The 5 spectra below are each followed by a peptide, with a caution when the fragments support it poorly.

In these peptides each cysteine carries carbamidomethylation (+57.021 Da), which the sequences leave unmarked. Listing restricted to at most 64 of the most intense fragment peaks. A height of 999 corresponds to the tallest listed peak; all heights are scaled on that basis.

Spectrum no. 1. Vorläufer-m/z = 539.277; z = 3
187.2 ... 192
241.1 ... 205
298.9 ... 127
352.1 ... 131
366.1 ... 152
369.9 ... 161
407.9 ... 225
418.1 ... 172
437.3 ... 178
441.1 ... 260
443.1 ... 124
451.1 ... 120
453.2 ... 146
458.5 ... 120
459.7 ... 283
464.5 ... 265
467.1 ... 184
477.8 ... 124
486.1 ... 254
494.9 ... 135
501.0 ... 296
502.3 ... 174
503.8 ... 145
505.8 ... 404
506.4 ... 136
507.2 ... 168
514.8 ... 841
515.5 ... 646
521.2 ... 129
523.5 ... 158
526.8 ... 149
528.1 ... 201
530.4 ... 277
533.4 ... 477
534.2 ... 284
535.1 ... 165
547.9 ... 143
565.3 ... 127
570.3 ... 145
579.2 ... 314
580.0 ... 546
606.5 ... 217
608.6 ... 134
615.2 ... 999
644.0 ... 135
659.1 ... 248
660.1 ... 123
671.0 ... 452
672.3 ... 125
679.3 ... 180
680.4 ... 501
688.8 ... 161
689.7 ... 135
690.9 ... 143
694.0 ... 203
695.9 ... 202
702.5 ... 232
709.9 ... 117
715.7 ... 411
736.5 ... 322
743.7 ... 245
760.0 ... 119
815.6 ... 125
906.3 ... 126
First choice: EEEAETLAQVKPSGK
P(correct): 99%
Explained intensity: 19%
Backbone bonds with an ion: 5 of 14
Specificity: one end was not made by the enzyme
Assigned peaks:
187.2 ... 192 [n/a]
241.1 ... 205 [b2-H2O]
298.9 ... 127 [n/a]
352.1 ... 131 [n/a]
366.1 ... 152 [n/a]
369.9 ... 161 [n/a]
407.9 ... 225 [y8^2+]
418.1 ... 172 [n/a]
437.3 ... 178 [b8^2+]
441.1 ... 260 [b4-H2O]
443.1 ... 124 [n/a]
451.1 ... 120 [n/a]
453.2 ... 146 [n/a]
458.5 ... 120 [n/a]
459.7 ... 283 [n/a]
464.5 ... 265 [y9^2+]
467.1 ... 184 [n/a]
477.8 ... 124 [n/a]
486.1 ... 254 [n/a]
494.9 ... 135 [n/a]
501.0 ... 296 [n/a]
502.3 ... 174 [n/a]
503.8 ... 145 [n/a]
505.8 ... 404 [n/a]
506.4 ... 136 [n/a]
507.2 ... 168 [n/a]
514.8 ... 841 [y10^2+]
515.5 ... 646 [n/a]
521.2 ... 129 [n/a]
523.5 ... 158 [n/a]
526.8 ... 149 [n/a]
528.1 ... 201 [n/a]
530.4 ... 277 [n/a]
533.4 ... 477 [precursor-H2O^3+]
534.2 ... 284 [n/a]
535.1 ... 165 [n/a]
547.9 ... 143 [n/a]
565.3 ... 127 [n/a]
570.3 ... 145 [b5-H2O or y11-H2O^2+]
579.2 ... 314 [y11^2+]
580.0 ... 546 [n/a]
606.5 ... 217 [n/a]
608.6 ... 134 [n/a]
615.2 ... 999 [n/a]
644.0 ... 135 [n/a]
659.1 ... 248 [n/a]
660.1 ... 123 [n/a]
671.0 ... 452 [n/a]
672.3 ... 125 [n/a]
679.3 ... 180 [n/a]
680.4 ... 501 [n/a]
688.8 ... 161 [n/a]
689.7 ... 135 [n/a]
690.9 ... 143 [n/a]
694.0 ... 203 [n/a]
695.9 ... 202 [n/a]
702.5 ... 232 [n/a]
709.9 ... 117 [n/a]
715.7 ... 411 [n/a]
736.5 ... 322 [n/a]
743.7 ... 245 [n/a]
760.0 ... 119 [n/a]
815.6 ... 125 [n/a]
906.3 ... 126 [n/a]

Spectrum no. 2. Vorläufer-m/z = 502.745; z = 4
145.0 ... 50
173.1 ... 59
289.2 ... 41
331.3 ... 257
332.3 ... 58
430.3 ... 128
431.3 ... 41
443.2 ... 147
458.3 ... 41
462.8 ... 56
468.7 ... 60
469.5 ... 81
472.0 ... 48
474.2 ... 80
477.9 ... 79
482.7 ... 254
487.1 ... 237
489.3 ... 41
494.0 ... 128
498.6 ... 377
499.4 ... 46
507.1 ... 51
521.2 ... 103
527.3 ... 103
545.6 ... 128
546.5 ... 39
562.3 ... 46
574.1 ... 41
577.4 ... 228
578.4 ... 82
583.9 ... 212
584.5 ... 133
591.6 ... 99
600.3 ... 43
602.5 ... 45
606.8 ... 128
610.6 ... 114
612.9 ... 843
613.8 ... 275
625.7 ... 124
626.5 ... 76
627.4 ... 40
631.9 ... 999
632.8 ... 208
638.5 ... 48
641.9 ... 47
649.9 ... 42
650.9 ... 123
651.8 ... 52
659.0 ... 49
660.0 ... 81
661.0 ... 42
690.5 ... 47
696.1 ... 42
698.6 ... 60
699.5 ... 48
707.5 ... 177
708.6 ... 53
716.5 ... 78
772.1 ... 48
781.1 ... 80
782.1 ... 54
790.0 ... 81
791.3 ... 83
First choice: N(deam)GSDDQDKKVETLM(ox)VPSK
P(correct): 90%
Explained intensity: 54%
Backbone bonds with an ion: 11 of 17
Assigned peaks:
145.0 ... 50 [n/a]
173.1 ... 59 [b2]
289.2 ... 41 [n/a]
331.3 ... 257 [y3]
332.3 ... 58 [n/a]
430.3 ... 128 [y4]
431.3 ... 41 [n/a]
443.2 ... 147 [n/a]
458.3 ... 41 [n/a]
462.8 ... 56 [n/a]
468.7 ... 60 [n/a]
469.5 ... 81 [n/a]
472.0 ... 48 [n/a]
474.2 ... 80 [n/a]
477.9 ... 79 [n/a]
482.7 ... 254 [n/a]
487.1 ... 237 [n/a]
489.3 ... 41 [n/a]
494.0 ... 128 [n/a]
498.6 ... 377 [precursor-H2O^4+]
499.4 ... 46 [n/a]
507.1 ... 51 [n/a]
521.2 ... 103 [n/a]
527.3 ... 103 [b14^3+]
545.6 ... 128 [y14^3+]
546.5 ... 39 [n/a]
562.3 ... 46 [n/a]
574.1 ... 41 [n/a]
577.4 ... 228 [y5]
578.4 ... 82 [y5 isotope]
583.9 ... 212 [y15^3+]
584.5 ... 133 [n/a]
591.6 ... 99 [n/a]
600.3 ... 43 [n/a]
602.5 ... 45 [n/a]
606.8 ... 128 [n/a]
610.6 ... 114 [n/a]
612.9 ... 843 [y16^3+]
613.8 ... 275 [n/a]
625.7 ... 124 [n/a]
626.5 ... 76 [n/a]
627.4 ... 40 [n/a]
631.9 ... 999 [y17^3+]
632.8 ... 208 [n/a]
638.5 ... 48 [y11^2+]
641.9 ... 47 [n/a]
649.9 ... 42 [n/a]
650.9 ... 123 [b12-H2O^2+]
651.8 ... 52 [n/a]
659.0 ... 49 [n/a]
660.0 ... 81 [b12^2+]
661.0 ... 42 [n/a]
690.5 ... 47 [y6]
696.1 ... 42 [y12^2+]
698.6 ... 60 [n/a]
699.5 ... 48 [n/a]
707.5 ... 177 [b13-H2O^2+]
708.6 ... 53 [n/a]
716.5 ... 78 [n/a]
772.1 ... 48 [n/a]
781.1 ... 80 [b14-H2O^2+]
782.1 ... 54 [n/a]
790.0 ... 81 [b14^2+]
791.3 ... 83 [y7]

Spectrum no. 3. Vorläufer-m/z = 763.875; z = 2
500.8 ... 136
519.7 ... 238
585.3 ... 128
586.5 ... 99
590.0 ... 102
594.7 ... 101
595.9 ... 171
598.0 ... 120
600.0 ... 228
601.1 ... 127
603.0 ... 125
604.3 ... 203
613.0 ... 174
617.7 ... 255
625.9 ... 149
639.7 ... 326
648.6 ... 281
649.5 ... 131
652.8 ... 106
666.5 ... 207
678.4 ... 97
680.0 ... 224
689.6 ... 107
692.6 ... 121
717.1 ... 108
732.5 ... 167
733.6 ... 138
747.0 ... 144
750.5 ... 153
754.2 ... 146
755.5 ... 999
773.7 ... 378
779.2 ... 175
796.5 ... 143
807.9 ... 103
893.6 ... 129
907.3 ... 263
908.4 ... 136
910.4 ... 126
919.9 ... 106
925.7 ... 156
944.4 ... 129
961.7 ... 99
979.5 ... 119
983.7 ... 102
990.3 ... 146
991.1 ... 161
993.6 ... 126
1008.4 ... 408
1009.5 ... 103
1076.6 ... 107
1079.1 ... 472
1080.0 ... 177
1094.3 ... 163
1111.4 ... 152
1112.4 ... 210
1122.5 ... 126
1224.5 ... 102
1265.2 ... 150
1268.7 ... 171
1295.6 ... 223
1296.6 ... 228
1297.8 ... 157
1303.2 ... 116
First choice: unknown

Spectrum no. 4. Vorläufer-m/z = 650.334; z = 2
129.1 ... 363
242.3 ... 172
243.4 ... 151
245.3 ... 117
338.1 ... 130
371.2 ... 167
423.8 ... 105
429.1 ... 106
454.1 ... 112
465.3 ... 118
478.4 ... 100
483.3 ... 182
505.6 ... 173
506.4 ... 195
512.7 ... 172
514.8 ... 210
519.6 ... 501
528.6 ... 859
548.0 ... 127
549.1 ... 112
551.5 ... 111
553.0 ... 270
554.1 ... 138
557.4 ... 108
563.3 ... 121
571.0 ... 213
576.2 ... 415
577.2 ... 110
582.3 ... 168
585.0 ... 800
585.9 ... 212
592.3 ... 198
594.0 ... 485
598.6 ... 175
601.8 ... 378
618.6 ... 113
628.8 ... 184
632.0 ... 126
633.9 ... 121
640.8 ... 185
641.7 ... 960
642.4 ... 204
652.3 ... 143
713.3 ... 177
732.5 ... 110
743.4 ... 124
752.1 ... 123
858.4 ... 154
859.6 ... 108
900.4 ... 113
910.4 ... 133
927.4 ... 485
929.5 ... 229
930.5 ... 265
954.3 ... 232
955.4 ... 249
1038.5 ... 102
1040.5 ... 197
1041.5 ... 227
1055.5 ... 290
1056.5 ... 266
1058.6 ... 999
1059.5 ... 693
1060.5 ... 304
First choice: LKEADEMHTLL
P(correct): 99%
Explained intensity: 45%
Backbone bonds with an ion: 8 of 10
Specificity: one end was not made by the enzyme
Assigned peaks:
129.1 ... 363 [n/a]
242.3 ... 172 [b2]
243.4 ... 151 [n/a]
245.3 ... 117 [y2]
338.1 ... 130 [n/a]
371.2 ... 167 [b3]
423.8 ... 105 [n/a]
429.1 ... 106 [n/a]
454.1 ... 112 [n/a]
465.3 ... 118 [y4-H2O or y8^2+]
478.4 ... 100 [n/a]
483.3 ... 182 [y4]
505.6 ... 173 [n/a]
506.4 ... 195 [n/a]
512.7 ... 172 [n/a]
514.8 ... 210 [n/a]
519.6 ... 501 [n/a]
528.6 ... 859 [b9^2+]
548.0 ... 127 [n/a]
549.1 ... 112 [n/a]
551.5 ... 111 [n/a]
553.0 ... 270 [n/a]
554.1 ... 138 [n/a]
557.4 ... 108 [b5]
563.3 ... 121 [n/a]
571.0 ... 213 [n/a]
576.2 ... 415 [n/a]
577.2 ... 110 [n/a]
582.3 ... 168 [n/a]
585.0 ... 800 [b10^2+ or y10-H2O^2+]
585.9 ... 212 [n/a]
592.3 ... 198 [n/a]
594.0 ... 485 [y10^2+]
598.6 ... 175 [n/a]
601.8 ... 378 [n/a]
618.6 ... 113 [n/a]
628.8 ... 184 [n/a]
632.0 ... 126 [n/a]
633.9 ... 121 [n/a]
640.8 ... 185 [n/a]
641.7 ... 960 [precursor-H2O^2+]
642.4 ... 204 [n/a]
652.3 ... 143 [n/a]
713.3 ... 177 [n/a]
732.5 ... 110 [n/a]
743.4 ... 124 [y6]
752.1 ... 123 [n/a]
858.4 ... 154 [y7]
859.6 ... 108 [n/a]
900.4 ... 113 [n/a]
910.4 ... 133 [n/a]
927.4 ... 485 [n/a]
929.5 ... 229 [y8]
930.5 ... 265 [n/a]
954.3 ... 232 [b8]
955.4 ... 249 [n/a]
1038.5 ... 102 [b9-NH3]
1040.5 ... 197 [y9-H2O]
1041.5 ... 227 [n/a]
1055.5 ... 290 [b9]
1056.5 ... 266 [n/a]
1058.6 ... 999 [y9]
1059.5 ... 693 [y9 isotope]
1060.5 ... 304 [n/a]

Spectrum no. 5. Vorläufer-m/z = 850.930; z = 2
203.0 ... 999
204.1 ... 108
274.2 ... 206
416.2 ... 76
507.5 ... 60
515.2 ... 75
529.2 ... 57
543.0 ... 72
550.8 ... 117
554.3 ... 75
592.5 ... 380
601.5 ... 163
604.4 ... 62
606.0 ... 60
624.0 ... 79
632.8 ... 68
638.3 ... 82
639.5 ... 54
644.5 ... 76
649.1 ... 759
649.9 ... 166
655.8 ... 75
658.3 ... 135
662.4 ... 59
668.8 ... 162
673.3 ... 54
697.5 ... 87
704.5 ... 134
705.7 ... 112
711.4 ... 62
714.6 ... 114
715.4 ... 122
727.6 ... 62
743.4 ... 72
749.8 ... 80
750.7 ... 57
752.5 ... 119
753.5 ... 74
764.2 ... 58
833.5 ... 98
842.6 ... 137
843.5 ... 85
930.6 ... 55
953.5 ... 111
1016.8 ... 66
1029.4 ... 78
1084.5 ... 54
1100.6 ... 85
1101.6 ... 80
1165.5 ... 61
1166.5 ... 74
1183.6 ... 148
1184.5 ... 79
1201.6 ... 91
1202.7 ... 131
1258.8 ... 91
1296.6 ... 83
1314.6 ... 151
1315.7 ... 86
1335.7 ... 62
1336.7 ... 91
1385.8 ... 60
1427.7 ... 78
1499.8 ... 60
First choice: VLSSCPQAGEATLLAPS
P(correct): 95%
Explained intensity: 29%
Backbone bonds with an ion: 6 of 16
Specificity: one end was not made by the enzyme
Assigned peaks:
203.0 ... 999 [y2]
204.1 ... 108 [n/a]
274.2 ... 206 [y3]
416.2 ... 76 [n/a]
507.5 ... 60 [n/a]
515.2 ... 75 [n/a]
529.2 ... 57 [b5-H2O]
543.0 ... 72 [n/a]
550.8 ... 117 [n/a]
554.3 ... 75 [n/a]
592.5 ... 380 [n/a]
601.5 ... 163 [y6]
604.4 ... 62 [n/a]
606.0 ... 60 [n/a]
624.0 ... 79 [n/a]
632.8 ... 68 [n/a]
638.3 ... 82 [n/a]
639.5 ... 54 [n/a]
644.5 ... 76 [b6]
649.1 ... 759 [n/a]
649.9 ... 166 [n/a]
655.8 ... 75 [n/a]
658.3 ... 135 [n/a]
662.4 ... 59 [n/a]
668.8 ... 162 [n/a]
673.3 ... 54 [n/a]
697.5 ... 87 [n/a]
704.5 ... 134 [n/a]
705.7 ... 112 [n/a]
711.4 ... 62 [n/a]
714.6 ... 114 [n/a]
715.4 ... 122 [n/a]
727.6 ... 62 [n/a]
743.4 ... 72 [n/a]
749.8 ... 80 [n/a]
750.7 ... 57 [n/a]
752.5 ... 119 [n/a]
753.5 ... 74 [n/a]
764.2 ... 58 [n/a]
833.5 ... 98 [n/a]
842.6 ... 137 [n/a]
843.5 ... 85 [n/a]
930.6 ... 55 [n/a]
953.5 ... 111 [n/a]
1016.8 ... 66 [n/a]
1029.4 ... 78 [b10]
1084.5 ... 54 [n/a]
1100.6 ... 85 [b11]
1101.6 ... 80 [n/a]
1165.5 ... 61 [n/a]
1166.5 ... 74 [n/a]
1183.6 ... 148 [b12-H2O]
1184.5 ... 79 [n/a]
1201.6 ... 91 [b12]
1202.7 ... 131 [n/a]
1258.8 ... 91 [n/a]
1296.6 ... 83 [b13-H2O or y13-H2O]
1314.6 ... 151 [y13 or b13]
1315.7 ... 86 [n/a]
1335.7 ... 62 [n/a]
1336.7 ... 91 [n/a]
1385.8 ... 60 [n/a]
1427.7 ... 78 [b14]
1499.8 ... 60 [n/a]

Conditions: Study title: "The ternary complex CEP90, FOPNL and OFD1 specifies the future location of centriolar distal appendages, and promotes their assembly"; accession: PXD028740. The sample comes from Homo sapiens. Experimental condition: strain: HEK293 Flp-In T-REx; material: centrosome-nucleus complexes; extract: streptavidin pull-down (BioID). The digestion used trypsin. These are CID spectra acquired on Orbitrap Fusion. Fragment m/z values are accurate only to about 0.5.